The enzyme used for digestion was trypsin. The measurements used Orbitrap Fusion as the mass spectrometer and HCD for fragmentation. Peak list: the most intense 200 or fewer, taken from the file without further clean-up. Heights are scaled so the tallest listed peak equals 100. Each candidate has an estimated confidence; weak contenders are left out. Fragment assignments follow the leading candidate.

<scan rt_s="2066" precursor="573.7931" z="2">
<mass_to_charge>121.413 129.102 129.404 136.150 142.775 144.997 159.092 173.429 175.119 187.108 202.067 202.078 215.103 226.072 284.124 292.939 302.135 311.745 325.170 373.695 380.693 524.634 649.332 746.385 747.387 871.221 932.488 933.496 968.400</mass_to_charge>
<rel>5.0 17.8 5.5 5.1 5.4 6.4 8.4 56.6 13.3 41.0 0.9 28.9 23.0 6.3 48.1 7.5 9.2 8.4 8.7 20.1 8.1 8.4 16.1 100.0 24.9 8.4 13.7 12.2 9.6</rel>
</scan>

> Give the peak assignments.
175.119 -> y1 | 187.108 -> a2 | 215.103 -> b2 | 284.124 -> b3-H2O | 302.135 -> b3 | 325.170 -> y5²⁺ | 373.695 -> y6²⁺ | 649.332 -> y5 | 746.385 -> y6 | 747.387 -> y6 isotope | 932.488 -> y8 | 933.496 -> y8 isotope

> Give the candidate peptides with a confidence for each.
DVSVPPETFR (prob. 0.99)

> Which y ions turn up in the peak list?
y1, y5, y6 and y8.

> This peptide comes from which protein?
Reticulon (LOC106608589, A0ABM3F2I1, Salmo salar), residues 124 to 133.

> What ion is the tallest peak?
Ion: y6. m/z: 746.385. Corresponds to the last 6 residues (PPETFR), charge 1+.